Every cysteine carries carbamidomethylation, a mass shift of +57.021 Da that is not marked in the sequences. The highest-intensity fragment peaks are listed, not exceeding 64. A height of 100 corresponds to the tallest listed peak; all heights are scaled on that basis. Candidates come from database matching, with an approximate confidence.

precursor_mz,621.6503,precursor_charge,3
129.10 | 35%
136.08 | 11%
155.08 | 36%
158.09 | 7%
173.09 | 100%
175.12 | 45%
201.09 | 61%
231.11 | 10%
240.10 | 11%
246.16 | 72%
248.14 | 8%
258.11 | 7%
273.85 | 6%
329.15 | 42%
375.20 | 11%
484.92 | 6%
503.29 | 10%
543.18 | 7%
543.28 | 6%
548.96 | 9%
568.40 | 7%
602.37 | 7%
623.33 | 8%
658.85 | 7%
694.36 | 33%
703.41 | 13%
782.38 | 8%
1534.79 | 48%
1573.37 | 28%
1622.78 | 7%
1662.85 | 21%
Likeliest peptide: AEQFAAQREETVKEAR
Confidence: 99%
Not ruled out: -
Modified residues: none
Chemical formula: C78H127N25O28
Precursor mass error: +0.4 ppm
Share of listed intensity explained: 73%
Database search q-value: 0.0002
Precursor neutral mass: 1861.929 Da
Peak annotations: 175.12 (y1), 246.16 (y2), 375.20 (y3), 503.29 (y4), 602.37 (y5), 703.41 (y6), 623.33 (y10++), 658.85 (y11++), 694.36 (y12++), 1534.79 (y13), 1662.85 (y14), 201.09 (b2), 329.15 (b3), 158.09 (y1-NH3), 173.09 (a2), 240.10 (int. EQ-H2O), 258.11 (int. EQ)

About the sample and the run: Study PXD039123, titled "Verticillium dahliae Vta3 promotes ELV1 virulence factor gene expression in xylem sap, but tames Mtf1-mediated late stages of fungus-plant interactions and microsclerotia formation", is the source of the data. Organism(s): Verticillium dahliae JR2. Conditions of this sample: strain: JR2; material: mycelium; medium: potato dextrose medium; time: 5 days growth; extract: GFP-Trap pull-down eluate. Proteolysis was carried out with trypsin. Instrument | Q Exactive HF. These are deconvoluted peaks, so an ion of higher charge, the precursor included, can appear at its 1+ m/z.